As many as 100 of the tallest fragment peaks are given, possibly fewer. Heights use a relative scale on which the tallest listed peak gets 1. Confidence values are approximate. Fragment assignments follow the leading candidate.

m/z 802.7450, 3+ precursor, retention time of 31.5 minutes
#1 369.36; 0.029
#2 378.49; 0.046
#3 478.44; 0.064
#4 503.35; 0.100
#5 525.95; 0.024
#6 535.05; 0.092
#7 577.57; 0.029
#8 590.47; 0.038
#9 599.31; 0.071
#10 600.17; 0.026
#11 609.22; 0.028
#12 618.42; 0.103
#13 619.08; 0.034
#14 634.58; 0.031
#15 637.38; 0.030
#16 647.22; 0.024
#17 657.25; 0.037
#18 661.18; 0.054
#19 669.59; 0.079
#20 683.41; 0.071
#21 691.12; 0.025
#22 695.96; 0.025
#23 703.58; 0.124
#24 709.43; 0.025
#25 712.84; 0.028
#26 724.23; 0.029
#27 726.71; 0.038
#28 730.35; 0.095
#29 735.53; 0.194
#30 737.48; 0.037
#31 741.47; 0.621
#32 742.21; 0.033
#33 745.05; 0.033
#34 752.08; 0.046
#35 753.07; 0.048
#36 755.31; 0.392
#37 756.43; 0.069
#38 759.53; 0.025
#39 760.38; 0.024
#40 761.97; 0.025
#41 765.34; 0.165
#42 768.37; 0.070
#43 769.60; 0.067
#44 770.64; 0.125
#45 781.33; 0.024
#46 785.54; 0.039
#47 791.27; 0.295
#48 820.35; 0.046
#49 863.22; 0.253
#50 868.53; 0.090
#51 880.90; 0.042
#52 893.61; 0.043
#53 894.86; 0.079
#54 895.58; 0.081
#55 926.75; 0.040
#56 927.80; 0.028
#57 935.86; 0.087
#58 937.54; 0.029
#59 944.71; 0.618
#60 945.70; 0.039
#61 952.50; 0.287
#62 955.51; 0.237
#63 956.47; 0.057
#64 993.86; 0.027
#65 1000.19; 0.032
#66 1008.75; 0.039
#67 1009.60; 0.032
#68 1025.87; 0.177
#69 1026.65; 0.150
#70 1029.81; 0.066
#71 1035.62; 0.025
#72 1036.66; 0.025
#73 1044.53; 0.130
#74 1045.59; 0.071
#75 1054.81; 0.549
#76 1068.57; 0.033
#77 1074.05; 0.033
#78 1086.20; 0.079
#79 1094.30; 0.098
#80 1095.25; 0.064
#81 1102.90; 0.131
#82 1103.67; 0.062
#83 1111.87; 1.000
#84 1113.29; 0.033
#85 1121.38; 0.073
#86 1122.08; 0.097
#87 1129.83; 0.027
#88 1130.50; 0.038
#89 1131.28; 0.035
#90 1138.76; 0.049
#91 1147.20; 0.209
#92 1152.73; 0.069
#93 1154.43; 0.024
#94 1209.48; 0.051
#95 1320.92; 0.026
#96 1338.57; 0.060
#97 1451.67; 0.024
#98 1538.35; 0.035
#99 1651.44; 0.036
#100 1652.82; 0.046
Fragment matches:
ion	m/z
y5	503.35
y6	618.42
y7	755.31
y8	868.53
y9	955.51
y10	1068.57
y10++	535.05
y11++	599.31
y14++	770.64
y16++	863.22
y17++	944.71
y18++	1025.87
y19++	1054.81
y19+++	703.58
y20++	1111.87
y20+++	741.47
y21++	1147.20
y21+++	765.34
b11	1209.48
b12	1338.57
b13	1451.67
b17++	952.50
b19++	1044.53
b20+++	730.35
y9-H2O	937.54
y7 13C	756.43
y9 13C	956.47
Interpretation: LANGYYNAARDELSIHDLATAK (99%)
Mods: none
Formula: C105H164N30O35
Calculated mass: 2405.1975 Da
Precursor error: +6.5 ppm
Matched intensity: 60%
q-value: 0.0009
Source protein: Lipoprotein (lp_0473, F9UKV7)
Position in protein: 137-158
Species: Lactiplantibacillus plantarum
Observed mass: 2405.213 Da
Residues the ladder does not order: N7-A8, A9-D11, L18-A19, A21-K22

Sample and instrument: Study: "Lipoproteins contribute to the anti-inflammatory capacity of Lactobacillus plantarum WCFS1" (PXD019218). The sample was sourced from Lactiplantibacillus plantarum WCFS1. Sample details: strain: WCFS1; material: culture supernatant proteins; medium: chemically defined medium; extract: TCA precipitation, SDS-PAGE gel slices; genotype: lgt deletion mutant; fraction: gel slice 5. Proteins were cut into peptides with trypsin. Which instrument and fragmentation? LTQ Orbitrap and CID. Fragment tolerance: 0.5 m/z.